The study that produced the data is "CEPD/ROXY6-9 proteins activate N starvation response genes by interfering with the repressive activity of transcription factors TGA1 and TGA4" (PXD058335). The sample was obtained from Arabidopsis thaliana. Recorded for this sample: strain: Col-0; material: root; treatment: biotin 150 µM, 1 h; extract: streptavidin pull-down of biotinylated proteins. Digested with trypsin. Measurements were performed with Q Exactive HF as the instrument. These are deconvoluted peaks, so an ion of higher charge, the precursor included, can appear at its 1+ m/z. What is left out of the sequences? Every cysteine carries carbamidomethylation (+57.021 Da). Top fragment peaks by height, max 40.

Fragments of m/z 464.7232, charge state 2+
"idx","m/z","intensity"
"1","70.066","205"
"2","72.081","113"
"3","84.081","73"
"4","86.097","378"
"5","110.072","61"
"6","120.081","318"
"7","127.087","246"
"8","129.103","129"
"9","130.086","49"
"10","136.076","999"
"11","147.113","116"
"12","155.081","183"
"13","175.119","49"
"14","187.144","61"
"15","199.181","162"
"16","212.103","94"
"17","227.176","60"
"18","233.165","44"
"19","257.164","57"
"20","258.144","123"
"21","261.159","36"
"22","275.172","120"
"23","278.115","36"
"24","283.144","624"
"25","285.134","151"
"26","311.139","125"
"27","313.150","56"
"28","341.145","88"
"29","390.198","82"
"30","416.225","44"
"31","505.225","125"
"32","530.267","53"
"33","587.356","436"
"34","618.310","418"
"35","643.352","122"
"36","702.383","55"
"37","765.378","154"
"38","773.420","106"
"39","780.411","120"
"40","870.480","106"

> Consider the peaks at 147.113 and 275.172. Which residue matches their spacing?
The step is 128.059; glutamine (Q) has residue mass 128.059 and matches it.

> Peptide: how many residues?
A total of 7 residues.

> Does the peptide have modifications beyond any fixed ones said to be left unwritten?
No, none.

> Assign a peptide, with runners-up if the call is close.
YFLDDQK
Estimated confidence: 99%

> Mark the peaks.
136.076 = immonium Y | 283.144 = a2+ | 618.310 = y5+ | 86.097 = immonium L/I | 120.081 = immonium F | 765.378 = y6+ | 129.103 = y1-H2O+ | 505.225 = y4+ | 311.139 = b2+ | 258.144 = y2-NH3+ | 275.172 = y2+ | 147.113 = y1+ | 390.198 = y3+ | 84.081 = immonium K-NH3 | 130.086 = y1-NH3+ | 233.165 = FL-CO internal | 261.159 = FL internal

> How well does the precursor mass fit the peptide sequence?
Since the calculated m/z is 464.7242, the error works out to -2.1 ppm.

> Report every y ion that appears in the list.
y1, y2, y3, y4, y5 and y6.

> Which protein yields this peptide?
Trifunctional UDP-glucose 4,6-dehydratase/UDP-4-keto-6-deoxy-D-glucose 3,5-epimerase/UDP-4-keto-L-rhamnose-reductase RHM1 (RHM1, Q9SYM5), residues 290 to 296 (not unique: other genes encoding it, 4).